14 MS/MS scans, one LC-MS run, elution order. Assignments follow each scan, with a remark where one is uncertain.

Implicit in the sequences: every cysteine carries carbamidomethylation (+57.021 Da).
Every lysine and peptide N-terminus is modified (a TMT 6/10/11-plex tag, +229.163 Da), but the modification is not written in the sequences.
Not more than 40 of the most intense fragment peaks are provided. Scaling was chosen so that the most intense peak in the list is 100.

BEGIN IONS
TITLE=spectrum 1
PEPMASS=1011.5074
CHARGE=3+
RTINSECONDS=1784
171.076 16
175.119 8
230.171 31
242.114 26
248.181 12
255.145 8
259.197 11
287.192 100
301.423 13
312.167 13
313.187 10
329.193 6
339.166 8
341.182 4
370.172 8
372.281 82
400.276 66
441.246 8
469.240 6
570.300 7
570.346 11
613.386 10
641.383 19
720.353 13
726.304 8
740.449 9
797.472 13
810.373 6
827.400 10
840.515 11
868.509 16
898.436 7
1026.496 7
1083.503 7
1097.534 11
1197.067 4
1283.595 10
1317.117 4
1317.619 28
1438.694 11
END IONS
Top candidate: GIP[+15.9949]GAVGAP[+15.9949]GPAGASGDRGEAGAAGP[+15.9949]SGP[+15.9949]AGPR
Certainty: moderate
Precursor neutral mass: 3031.500 Da
Peaks accounted for:
171.076 internal P[+15.9949]G
175.119 y1
230.171 tag ion
242.114 internal P[+15.9949]GA
255.145 y2-17
259.197 a1
287.192 b1
312.167 y3-17
329.193 y3
339.166 internal AP[+15.9949]GP
341.182 internal P[+15.9949]GAV
372.281 a2
400.276 b2
469.240 internal P[+15.9949]GAVGA
570.300 y6
570.346 b4
613.386 a5
641.383 b5
720.353 y16^2
740.449 b6
797.472 b7
810.373 y9-17
827.400 y9
840.515 a8
868.509 b8
898.436 y10
1026.496 y12
1097.534 y13
1283.595 y15

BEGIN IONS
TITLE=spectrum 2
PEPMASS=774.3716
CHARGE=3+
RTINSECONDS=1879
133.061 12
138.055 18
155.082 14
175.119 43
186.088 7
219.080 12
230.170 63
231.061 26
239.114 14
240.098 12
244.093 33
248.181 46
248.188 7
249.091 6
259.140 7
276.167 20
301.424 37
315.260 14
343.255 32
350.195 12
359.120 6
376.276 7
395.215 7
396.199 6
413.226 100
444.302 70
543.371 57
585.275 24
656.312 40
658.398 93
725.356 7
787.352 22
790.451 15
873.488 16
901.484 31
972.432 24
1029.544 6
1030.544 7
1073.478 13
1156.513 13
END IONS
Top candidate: LTVDDQQAM[+15.9949]TGQMAGDHTR with an M+1 precursor
Certainty: very high
PTMs: oxidation on M9
Calculated monoisotopic mass: 2319.0786 Da
Bonds covered: 14 of 18
Precursor neutral mass: 2320.093 Da (M+1 peak)
Stretches of unproven order: D5-Q6, A8-M9, G11-Q12, G15-D16
Peaks accounted for:
175.119 y1
186.088 internal GQ
219.080 internal AM[+15.9949]
230.170 tag ion
231.061 internal DD
239.114 internal HT
244.093 internal DQ
249.091 internal M[+15.9949]T
259.140 y2-17
276.167 y2
315.260 a1
343.255 b1
359.120 internal DDQ
395.215 y3-18
396.199 y3-17
413.226 y3
444.302 b2
543.371 b3
585.275 y5
656.312 y6
658.398 b4
787.352 y7
873.488 a6
901.484 b6
972.432 y9
1029.544 b7
1030.544 b7 13C
1073.478 y10
1156.513 y11-64

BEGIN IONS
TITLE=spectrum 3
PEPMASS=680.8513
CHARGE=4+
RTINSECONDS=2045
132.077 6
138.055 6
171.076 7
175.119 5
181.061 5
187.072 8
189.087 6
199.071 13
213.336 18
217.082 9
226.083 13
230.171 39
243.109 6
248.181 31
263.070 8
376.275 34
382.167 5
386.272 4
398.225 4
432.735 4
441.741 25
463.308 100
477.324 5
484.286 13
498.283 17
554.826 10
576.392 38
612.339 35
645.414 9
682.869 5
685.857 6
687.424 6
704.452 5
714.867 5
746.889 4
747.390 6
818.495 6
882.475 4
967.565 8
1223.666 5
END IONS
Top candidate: RSHNASIIDM[+15.9949]GEESENQLSK with an M+1 precursor
Certainty: very high
PTMs: oxidation on M10
Calculated monoisotopic mass: 2718.3649 Da
Bonds covered: 12 of 19
Precursor neutral mass: 2719.376 Da (M+1 peak)
Stretches of unproven order: S2-A5, G11-E15
Peaks accounted for:
187.072 internal GE
189.087 internal ES-28
199.071 internal ES-18
217.082 internal ES
230.171 tag ion
243.109 internal NQ
263.070 internal DM[+15.9949]
376.275 y1
386.272 b1
398.225 b5^2
432.735 b6-18^2
441.741 b6^2
463.308 y2
498.283 b7^2
554.826 b8^2
576.392 y3
612.339 b9^2
685.857 b10^2
687.424 y4-17
704.452 y4
818.495 y5
882.475 b6
1223.666 b9

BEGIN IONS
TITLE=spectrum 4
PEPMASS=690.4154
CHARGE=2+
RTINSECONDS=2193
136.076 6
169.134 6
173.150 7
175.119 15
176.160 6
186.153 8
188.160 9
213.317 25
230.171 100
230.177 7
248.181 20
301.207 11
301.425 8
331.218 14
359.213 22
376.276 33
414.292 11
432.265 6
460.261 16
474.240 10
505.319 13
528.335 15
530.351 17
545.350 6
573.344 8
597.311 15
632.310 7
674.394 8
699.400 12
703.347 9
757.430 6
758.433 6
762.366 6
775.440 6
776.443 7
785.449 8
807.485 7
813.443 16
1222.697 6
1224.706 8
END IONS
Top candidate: ETITTVEK with an M+1 precursor
Certainty: very high
PTMs: only the fixed ones
Calculated monoisotopic mass: 1377.8121 Da
Bonds covered: 7 of 7
Precursor neutral mass: 1378.816 Da (M+1 peak)
Stretches of unproven order: none
Peaks accounted for:
230.171 tag ion
331.218 a1
359.213 b1
376.276 y1
432.265 a2
460.261 b2
505.319 y2
545.350 a3
573.344 b3
674.394 b4
757.430 b5-18
758.433 b5-18 13C
775.440 b5
776.443 b5 13C

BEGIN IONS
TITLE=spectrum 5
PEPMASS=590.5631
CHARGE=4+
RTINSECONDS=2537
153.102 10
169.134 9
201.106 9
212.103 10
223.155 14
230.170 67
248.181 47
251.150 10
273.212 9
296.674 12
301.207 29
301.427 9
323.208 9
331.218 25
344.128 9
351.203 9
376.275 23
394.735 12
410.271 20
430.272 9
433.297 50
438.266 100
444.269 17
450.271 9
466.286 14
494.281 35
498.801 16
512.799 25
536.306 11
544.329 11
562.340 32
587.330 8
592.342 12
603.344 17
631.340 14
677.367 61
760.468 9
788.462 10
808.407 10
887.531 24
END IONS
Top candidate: AHPGPVVHISDNPMDEGK with an M+1 precursor
Certainty: high
PTMs: only the fixed ones
Calculated monoisotopic mass: 2357.2204 Da
Bonds covered: 11 of 17
Precursor neutral mass: 2358.223 Da (M+1 peak)
Stretches of unproven order: P3-G4, P5-V6, I9-P13
Peaks accounted for:
212.103 internal NP
223.155 internal HI-28
230.170 tag ion
251.150 internal HI
273.212 a1
296.674 b4^2
301.207 b1
344.128 internal PMD
351.203 internal PGPV
376.275 y1
394.735 b6^2
410.271 a2
433.297 y2
438.266 b2
444.269 b7^2
450.271 internal PGPVV
512.799 b8^2
544.329 y3-18
562.340 y3
587.330 internal PGPVVH
592.342 b4
677.367 y4
760.468 a6
788.462 b6
808.407 y5
887.531 b7

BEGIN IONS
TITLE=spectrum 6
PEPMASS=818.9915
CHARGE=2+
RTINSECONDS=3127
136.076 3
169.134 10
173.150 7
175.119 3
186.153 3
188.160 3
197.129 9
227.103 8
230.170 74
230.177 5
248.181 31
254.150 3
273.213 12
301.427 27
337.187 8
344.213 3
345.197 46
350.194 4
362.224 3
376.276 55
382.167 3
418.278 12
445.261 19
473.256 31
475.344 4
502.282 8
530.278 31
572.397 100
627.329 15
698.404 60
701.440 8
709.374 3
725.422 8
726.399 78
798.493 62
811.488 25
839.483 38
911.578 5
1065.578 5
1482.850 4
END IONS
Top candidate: N[+0.9840]QGPVIPEPVK
Certainty: high
Not ruled out: NQ[+0.9840]GPVIPEPVK, very low
PTMs: deamidation on N1
Calculated monoisotopic mass: 1635.9602 Da
Bonds covered: 10 of 10
Precursor neutral mass: 1635.968 Da
Stretches of unproven order: none
Peaks accounted for for the leading candidate:
169.134 internal PV-28
197.129 internal PV
227.103 internal PE
230.170 tag ion
254.150 internal GPV
345.197 b1
376.276 y1
445.261 a2
473.256 b2
475.344 y2
502.282 a3
530.278 b3
572.397 y3
627.329 b4
698.404 a5
701.440 y4
709.374 b5-17
726.399 b5
798.493 y5
811.488 a6
839.483 b6
911.578 y6
1065.578 b8

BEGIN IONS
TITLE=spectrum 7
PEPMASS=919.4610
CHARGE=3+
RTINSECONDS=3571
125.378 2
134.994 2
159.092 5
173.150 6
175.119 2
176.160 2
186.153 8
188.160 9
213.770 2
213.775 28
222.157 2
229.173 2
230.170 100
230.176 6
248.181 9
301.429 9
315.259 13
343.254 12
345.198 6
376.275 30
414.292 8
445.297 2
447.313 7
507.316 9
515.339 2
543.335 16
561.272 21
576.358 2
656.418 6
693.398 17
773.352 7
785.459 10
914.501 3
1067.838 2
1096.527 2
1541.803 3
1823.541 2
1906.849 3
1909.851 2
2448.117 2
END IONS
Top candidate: IAELEEERSQGSTSNSDWMK with an M+1 precursor
Certainty: very high
PTMs: only the fixed ones
Calculated monoisotopic mass: 2754.3536 Da
Bonds covered: 10 of 19
Precursor neutral mass: 2755.361 Da (M+1 peak)
Stretches of unproven order: E7-T13, S14-D17
Peaks accounted for:
159.092 imm. W
230.170 tag ion
315.259 a1
343.254 b1
376.275 y1
414.292 b2
507.316 y2
515.339 a3
543.335 b3
656.418 b4
693.398 y3
785.459 b5
914.501 b6
1096.527 y7

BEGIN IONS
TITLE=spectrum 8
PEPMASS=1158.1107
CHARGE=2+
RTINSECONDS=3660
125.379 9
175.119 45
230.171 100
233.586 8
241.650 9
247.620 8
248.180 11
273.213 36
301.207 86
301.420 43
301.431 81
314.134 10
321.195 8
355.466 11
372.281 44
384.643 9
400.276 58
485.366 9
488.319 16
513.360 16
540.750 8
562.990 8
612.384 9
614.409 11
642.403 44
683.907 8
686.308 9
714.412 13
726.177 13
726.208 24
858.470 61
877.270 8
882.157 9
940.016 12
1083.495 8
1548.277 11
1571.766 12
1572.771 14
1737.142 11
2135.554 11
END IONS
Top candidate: AVLETPSTQGQDGSPESLIR with an M+1 precursor
Certainty: high
PTMs: only the fixed ones
Calculated monoisotopic mass: 2313.2015 Da
Bonds covered: 9 of 19
Precursor neutral mass: 2314.207 Da (M+1 peak)
Stretches of unproven order: P6-D12, G13-S14, P15-E16, S17-I19
Peaks accounted for:
175.119 y1
230.171 tag ion
273.213 a1
301.207 b1
314.134 internal SPE
372.281 a2
400.276 b2
485.366 a3
488.319 y4
513.360 b3
614.409 a4
642.403 b4
714.412 y6
858.470 y8
1571.766 y15
1572.771 y15 13C

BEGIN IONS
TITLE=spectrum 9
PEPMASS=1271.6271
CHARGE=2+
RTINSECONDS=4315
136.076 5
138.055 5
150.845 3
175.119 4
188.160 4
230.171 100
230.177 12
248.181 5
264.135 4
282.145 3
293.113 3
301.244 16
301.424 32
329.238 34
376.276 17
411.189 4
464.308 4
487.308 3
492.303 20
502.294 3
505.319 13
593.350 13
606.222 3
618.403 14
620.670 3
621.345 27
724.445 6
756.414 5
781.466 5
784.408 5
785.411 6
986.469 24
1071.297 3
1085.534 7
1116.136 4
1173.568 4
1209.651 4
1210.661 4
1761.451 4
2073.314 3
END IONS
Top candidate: VYEYSDVSCPTTEYLEK with an M+1 precursor
Certainty: very high
PTMs: only the fixed ones
Calculated monoisotopic mass: 2540.2398 Da
Bonds covered: 11 of 16
Precursor neutral mass: 2541.240 Da (M+1 peak)
Stretches of unproven order: S5-D6, S8-C9, P10-E13
Peaks accounted for:
136.076 imm. Y
230.171 tag ion
293.113 internal YE
301.244 a1
329.238 b1
376.276 y1
464.308 a2
487.308 y2-18
492.303 b2
505.319 y2
593.350 a3
618.403 y3
621.345 b3
756.414 a4
781.466 y4
784.408 b4
785.411 b4 13C
986.469 b6
1085.534 b7
1209.651 y8
1210.661 y8 13C

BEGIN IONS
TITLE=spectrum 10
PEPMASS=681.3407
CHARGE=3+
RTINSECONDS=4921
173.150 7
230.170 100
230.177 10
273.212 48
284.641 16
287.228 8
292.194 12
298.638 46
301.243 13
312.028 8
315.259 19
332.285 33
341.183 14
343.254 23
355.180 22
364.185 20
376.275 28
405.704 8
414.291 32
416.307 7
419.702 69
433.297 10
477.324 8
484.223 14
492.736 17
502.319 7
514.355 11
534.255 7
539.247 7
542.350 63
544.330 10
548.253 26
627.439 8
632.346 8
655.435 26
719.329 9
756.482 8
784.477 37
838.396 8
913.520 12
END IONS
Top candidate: not identified
Precursor neutral mass: 2041.000 Da

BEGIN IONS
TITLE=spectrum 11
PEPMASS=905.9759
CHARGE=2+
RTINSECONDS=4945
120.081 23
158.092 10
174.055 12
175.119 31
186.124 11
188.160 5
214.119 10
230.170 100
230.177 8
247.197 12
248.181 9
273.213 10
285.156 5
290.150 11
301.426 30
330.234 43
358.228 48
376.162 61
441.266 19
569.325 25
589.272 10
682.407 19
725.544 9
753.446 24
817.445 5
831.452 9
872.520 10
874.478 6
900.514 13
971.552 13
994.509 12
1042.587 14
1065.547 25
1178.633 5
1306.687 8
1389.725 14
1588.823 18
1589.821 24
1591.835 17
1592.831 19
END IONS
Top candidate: QM[+15.9949]QLAFAAVNVW[+31.9898]R
Certainty: high
PTMs: oxidation on M2 and dioxidation on W12
Calculated monoisotopic mass: 1809.9399 Da
Bonds covered: 6 of 12
Precursor neutral mass: 1809.937 Da
Stretches of unproven order: F6-W12
Peaks accounted for:
120.081 imm. F
158.092 y1-17
175.119 y1
230.170 tag ion
285.156 internal AVN
290.150 internal AFA
330.234 a1
358.228 b1
376.162 y2-17
441.266 b2-64
569.325 b3-64
589.272 y4-17
682.407 b4-64
753.446 b5-64
817.445 b5
900.514 b6-64
971.552 b7-64
994.509 y8
1042.587 b8-64
1065.547 y9
1178.633 y10
1306.687 y11
1389.725 y12-64

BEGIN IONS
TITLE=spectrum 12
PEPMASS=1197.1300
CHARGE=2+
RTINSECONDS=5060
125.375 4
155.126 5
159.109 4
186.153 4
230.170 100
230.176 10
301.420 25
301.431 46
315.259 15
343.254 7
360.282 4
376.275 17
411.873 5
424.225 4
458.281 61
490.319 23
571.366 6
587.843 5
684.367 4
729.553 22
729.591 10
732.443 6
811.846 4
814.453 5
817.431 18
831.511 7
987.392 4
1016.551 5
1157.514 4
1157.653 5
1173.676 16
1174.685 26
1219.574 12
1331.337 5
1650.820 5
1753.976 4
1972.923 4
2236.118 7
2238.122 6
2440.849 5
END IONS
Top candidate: LDLMDEGTDARDVLENK with an M+1 precursor
Certainty: very high
PTMs: only the fixed ones
Calculated monoisotopic mass: 2391.2357 Da
Bonds covered: 9 of 16
Precursor neutral mass: 2392.245 Da (M+1 peak)
Stretches of unproven order: M4-D5, E6-D9, A10-D12, L14-E15
Peaks accounted for:
230.170 tag ion
315.259 a1
343.254 b1
376.275 y1
458.281 b2
490.319 y2
571.366 b3
732.443 y4
817.431 b5
831.511 y5
1173.676 y8
1174.685 y8 13C
1219.574 b9

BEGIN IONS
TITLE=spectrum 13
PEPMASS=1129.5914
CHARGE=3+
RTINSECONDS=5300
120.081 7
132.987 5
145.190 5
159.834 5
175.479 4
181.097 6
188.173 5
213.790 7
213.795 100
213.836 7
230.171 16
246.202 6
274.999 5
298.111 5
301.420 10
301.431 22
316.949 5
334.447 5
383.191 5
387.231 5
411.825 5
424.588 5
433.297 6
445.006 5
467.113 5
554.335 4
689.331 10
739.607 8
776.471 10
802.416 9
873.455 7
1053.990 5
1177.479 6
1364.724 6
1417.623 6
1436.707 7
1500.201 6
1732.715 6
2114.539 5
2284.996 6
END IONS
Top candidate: SENEIASFSLEPTLPGVESQHQITEGK with an M+1 precursor
Certainty: low
Precursor neutral mass: 3385.752 Da (M+1 peak)
Peaks accounted for:
120.081 imm. F
230.171 tag ion
433.297 y2
689.331 b4
776.471 y5
802.416 b5
873.455 b6
1436.707 b11

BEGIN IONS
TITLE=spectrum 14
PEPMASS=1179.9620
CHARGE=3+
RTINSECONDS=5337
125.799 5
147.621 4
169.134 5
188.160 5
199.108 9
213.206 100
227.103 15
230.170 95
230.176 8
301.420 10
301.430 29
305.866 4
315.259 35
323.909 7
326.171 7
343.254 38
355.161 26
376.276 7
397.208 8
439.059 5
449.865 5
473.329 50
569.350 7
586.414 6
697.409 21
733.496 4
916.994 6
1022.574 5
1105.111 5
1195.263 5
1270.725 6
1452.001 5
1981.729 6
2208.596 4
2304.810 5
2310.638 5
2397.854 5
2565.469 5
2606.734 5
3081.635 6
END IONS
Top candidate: LPEQPVEAPSEIADSSMTRPQESLELPK with an M+1 precursor
Certainty: moderate
Not ruled out: LPEQPVEAPSEIADSSMTRPQ[+0.9840]ESLELPK, very low
Precursor neutral mass: 3536.864 Da (M+1 peak)
Peaks accounted for for the leading candidate:
230.170 tag ion
315.259 a1
326.171 internal PVE
343.254 b1
355.161 internal PEQ
376.276 y1
397.208 internal PVEA
473.329 y2
569.350 b3
586.414 y3
697.409 b4
1022.574 b7

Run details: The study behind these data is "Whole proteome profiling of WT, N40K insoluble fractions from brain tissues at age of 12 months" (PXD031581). Sample organism: Mus musculus. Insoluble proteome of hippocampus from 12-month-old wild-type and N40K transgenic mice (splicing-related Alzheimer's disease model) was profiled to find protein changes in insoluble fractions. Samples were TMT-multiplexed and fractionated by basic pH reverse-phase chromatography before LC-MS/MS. Hippocampus extracted with RIPA; insoluble pellet in 8 M urea/2% SDS, in-gel digestion, TMT labeling, basic pH RP-HPLC into 80 fractions, 2.5 h C18 nanoLC gradient, Q Exactive HF data-dependent MS/MS. Sample conditions: run type: fraction series; material: hippocampus; time: 12 months of age; extract: RIPA-insoluble fraction (8 M urea, 2% SDS); tmt mix: wild type and N40K transgenic; fraction: 35. Digest: trypsin. Spectra were acquired by HCD fragmentation; the instrument was Q Exactive HF.